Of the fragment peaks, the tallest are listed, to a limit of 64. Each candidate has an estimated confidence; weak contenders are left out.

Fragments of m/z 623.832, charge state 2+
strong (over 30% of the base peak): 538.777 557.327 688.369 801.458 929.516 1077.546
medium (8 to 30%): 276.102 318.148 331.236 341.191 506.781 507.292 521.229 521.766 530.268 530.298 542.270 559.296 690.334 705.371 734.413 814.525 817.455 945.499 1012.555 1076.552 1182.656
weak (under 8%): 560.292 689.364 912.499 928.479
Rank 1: GLM(+15.99)QLMPEIAK
Assignment confidence: 99%
Close rivals: none found
Modified residues: oxidation on M3
Matched intensity: 67%
Bond coverage: 6 of 10
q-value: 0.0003
Observed mass: 1245.649 Da
Residues the ladder does not order: G1-L2, P7-E8, I9-K11
Labelled peaks:
m/z 688.369: y6+
m/z 557.327: y5+
m/z 801.458: y7+
m/z 538.777: y9++
m/z 929.516: y8+
m/z 506.781: y9-CH4SO++
m/z 318.148: b3+
m/z 331.236: y3+
m/z 690.334: b6+
m/z 542.270: b5-NH3+
m/z 559.296: b5+
m/z 1076.552: y9+
m/z 276.102: int. M(+15.99)Q
m/z 1012.555: y9-CH4SO+
m/z 530.268: y9-NH3++
m/z 912.499: y8-NH3+

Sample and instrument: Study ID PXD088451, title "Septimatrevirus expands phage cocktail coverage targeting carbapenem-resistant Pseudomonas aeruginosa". Digestion protease: trypsin. MS/MS acquired on timsTOF HT.